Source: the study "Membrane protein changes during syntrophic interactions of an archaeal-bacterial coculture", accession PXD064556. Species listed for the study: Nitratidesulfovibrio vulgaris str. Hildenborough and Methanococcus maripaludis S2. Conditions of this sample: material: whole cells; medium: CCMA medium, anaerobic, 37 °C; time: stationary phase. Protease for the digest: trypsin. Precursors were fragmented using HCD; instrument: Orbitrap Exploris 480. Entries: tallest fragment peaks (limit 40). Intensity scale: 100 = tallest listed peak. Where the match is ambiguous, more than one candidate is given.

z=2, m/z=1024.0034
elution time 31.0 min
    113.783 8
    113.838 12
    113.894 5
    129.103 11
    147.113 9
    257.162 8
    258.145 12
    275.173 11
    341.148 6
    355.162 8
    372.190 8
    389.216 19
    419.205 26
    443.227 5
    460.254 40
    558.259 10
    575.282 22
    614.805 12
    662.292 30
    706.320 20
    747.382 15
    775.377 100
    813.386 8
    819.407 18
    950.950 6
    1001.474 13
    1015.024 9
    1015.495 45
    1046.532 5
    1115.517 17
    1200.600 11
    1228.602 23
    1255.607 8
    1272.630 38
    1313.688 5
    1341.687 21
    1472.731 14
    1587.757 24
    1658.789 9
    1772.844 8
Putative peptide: RFDNEIPENILMDANQK
Match confidence: 99%
PTMs: none
Molecular formula: C87H139N25O30S
Theoretical neutral mass: 2045.9840 Da
Matched intensity: 93%
Bond coverage: 12 of 16
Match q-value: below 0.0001
Measured neutral mass: 2045.992 Da
Order taken from the database: R1-D3, N4-E5, P7-E8
Peak assignments:
    113.783 8 = unassigned
    113.838 12 = unassigned
    113.894 5 = unassigned
    129.103 11 = y1-H2O
    147.113 9 = y1
    257.162 8 = y2-H2O
    258.145 12 = y2-NH3
    275.173 11 = y2
    341.148 6 = internal-PEN
    355.162 8 = unassigned
    372.190 8 = y3-NH3
    389.216 19 = y3
    419.205 26 = b3
    443.227 5 = y4-NH3
    460.254 40 = y4
    558.259 10 = b9^2
    575.282 22 = y5
    614.805 12 = b10^2
    662.292 30 = b5
    706.320 20 = y6
    747.382 15 = a6
    775.377 100 = b6
    813.386 8 = unassigned
    819.407 18 = y7
    950.950 6 = b16^2
    1001.474 13 = b8
    1015.024 9 = unassigned
    1015.495 45 = precursor-NH3^2
    1046.532 5 = y9
    1115.517 17 = b9
    1200.600 11 = a10
    1228.602 23 = b10
    1255.607 8 = y11-NH3
    1272.630 38 = y11
    1313.688 5 = a11
    1341.687 21 = b11
    1472.731 14 = b12
    1587.757 24 = b13
    1658.789 9 = b14
    1772.844 8 = b15